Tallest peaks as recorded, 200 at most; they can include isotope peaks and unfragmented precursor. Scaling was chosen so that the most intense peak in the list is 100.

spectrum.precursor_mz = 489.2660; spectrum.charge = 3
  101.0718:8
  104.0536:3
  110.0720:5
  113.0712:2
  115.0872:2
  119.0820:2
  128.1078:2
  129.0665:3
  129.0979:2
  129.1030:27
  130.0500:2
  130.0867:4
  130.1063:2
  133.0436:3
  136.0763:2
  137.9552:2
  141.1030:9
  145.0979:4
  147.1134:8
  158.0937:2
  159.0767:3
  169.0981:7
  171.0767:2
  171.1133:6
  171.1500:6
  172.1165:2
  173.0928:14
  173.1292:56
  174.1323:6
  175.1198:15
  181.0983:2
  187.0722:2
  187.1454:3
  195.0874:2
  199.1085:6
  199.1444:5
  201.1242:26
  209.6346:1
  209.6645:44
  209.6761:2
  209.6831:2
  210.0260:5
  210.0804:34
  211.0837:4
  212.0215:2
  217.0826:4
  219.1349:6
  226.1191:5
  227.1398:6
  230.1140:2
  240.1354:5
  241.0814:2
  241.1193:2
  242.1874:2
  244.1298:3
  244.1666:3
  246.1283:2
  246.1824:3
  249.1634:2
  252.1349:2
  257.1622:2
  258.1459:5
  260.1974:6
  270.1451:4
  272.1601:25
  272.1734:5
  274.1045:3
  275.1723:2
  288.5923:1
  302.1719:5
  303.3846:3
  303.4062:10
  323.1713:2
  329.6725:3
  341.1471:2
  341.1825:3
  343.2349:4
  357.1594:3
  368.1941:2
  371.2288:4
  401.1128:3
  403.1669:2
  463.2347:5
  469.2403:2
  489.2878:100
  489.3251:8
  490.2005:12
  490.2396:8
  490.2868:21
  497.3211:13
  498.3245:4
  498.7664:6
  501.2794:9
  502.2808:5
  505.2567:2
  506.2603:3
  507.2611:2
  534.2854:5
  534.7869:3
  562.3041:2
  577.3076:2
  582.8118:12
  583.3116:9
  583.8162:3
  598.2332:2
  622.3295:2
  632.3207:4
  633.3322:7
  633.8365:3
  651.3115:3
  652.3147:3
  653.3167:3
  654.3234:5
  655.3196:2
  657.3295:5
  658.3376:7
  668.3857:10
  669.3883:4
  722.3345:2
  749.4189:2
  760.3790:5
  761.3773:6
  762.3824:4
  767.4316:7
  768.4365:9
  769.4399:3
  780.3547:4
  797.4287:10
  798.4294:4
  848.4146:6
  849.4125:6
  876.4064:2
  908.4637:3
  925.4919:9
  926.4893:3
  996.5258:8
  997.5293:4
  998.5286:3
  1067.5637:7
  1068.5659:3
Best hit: TVTPAAQEGNPKPR - firm, 99%
Modified residues: none; Chemical formula: C62H104N20O21; Monoisotopic mass: 1464.7685 Da; Explained intensity: 30%; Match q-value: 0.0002; From protein: Dihydroorotate dehydrogenase (quinone), mitochondrial (Dhod, P32748); Residues: 127-140; Species: Drosophila melanogaster; Measured neutral mass: 1464.776 Da; Residues the ladder does not order: T1-V2, G9-N10, P11-K12
Explained peaks: y1 = 175.12, y2 = 272.17, y4 = 497.32, y4^2 = 249.16, y6 = 668.39, y7 = 797.43, y8 = 925.49, y9 = 996.53, y9^2 = 498.77, y10 = 1067.56, y10^2 = 534.29, y11^2 = 582.81, y12^2 = 633.33, b2 = 201.12, b3 = 302.17, y1-17 = 158.09, y8-17 = 908.46, a2 = 173.13, internal-PAA = 240.14, internal-TPA-18 = 252.13, internal-TPA = 270.15, internal-TPAA = 341.18, internal-PAAQ = 368.19, imm Q = 101.07, a2 isotope = 174.13, y4 isotope = 498.32, y10^2 isotope = 534.79, y11^2 isotope = 583.31, y11^2 2nd isotope = 583.82, y12^2 isotope = 633.84, y6 isotope = 669.39, y7 isotope = 798.43, y8 isotope = 926.49, y9 isotope = 997.53, y9 2nd isotope = 998.53, y10 isotope = 1068.57

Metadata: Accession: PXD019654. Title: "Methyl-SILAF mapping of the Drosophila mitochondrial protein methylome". The sample analysed here came from Drosophila melanogaster. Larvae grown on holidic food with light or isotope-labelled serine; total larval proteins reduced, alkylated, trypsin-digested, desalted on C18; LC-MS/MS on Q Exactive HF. Digestion of the proteins employed trypsin. Fragmentation was carried out by HCD.